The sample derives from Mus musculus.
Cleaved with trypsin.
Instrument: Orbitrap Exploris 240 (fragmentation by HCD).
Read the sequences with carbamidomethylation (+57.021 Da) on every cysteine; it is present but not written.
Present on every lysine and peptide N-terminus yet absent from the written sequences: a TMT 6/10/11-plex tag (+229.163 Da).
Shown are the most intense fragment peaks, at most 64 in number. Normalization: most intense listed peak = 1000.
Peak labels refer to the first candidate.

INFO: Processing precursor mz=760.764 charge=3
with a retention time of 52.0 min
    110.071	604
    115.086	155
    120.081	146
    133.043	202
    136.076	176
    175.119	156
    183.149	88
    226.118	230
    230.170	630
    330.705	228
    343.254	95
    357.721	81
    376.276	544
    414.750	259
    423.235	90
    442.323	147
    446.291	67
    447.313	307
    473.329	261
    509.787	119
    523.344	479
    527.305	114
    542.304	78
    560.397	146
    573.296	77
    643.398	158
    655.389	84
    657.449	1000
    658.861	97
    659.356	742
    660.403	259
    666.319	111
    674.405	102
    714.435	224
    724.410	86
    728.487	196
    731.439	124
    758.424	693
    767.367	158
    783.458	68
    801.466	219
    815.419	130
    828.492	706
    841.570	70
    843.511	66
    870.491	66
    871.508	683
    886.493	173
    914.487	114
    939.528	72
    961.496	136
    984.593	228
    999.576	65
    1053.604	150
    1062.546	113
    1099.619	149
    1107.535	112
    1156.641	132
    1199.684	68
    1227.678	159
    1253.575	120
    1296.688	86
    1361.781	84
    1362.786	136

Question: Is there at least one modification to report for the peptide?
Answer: Yes, namely deamidation on N9.

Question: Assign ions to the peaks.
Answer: 376.28 (y1 +K); 523.34 (y2 +F); 660.40 (y3 +H); 330.71 (y3(2+)); 731.44 (y4 +A); 828.49 (y5 +P); 414.75 (y5(2+)); 1053.60 (y7 +PQ); 527.31 (y7(2+)); 1296.69 (y10 +N[+0.9840]GA); 659.36 (b5); 758.42 (b6 +V); 871.51 (b7 +L); 984.59 (b8 +I); 1099.62 (b9 +N[+0.9840]); 1156.64 (b10 +G); 1227.68 (b11 +A); 939.53 (y6-NH3); 843.51 (a7); 1199.68 (a11); 226.12 (internal PQ); 110.07 (Imm-H); 120.08 (Imm-F); 230.17 (tag ion)

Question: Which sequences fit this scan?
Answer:
1. GLSGDVLIN[+0.9840]GAPQPAHFK	high

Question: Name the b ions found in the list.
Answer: b5, b6, b7, b8, b9, b10 and b11.

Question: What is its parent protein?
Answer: Broad substrate specificity ATP-binding cassette transporter ABCG2 (Abcg2, Q7TMS5), residues 100 to 117.

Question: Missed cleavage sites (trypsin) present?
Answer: No.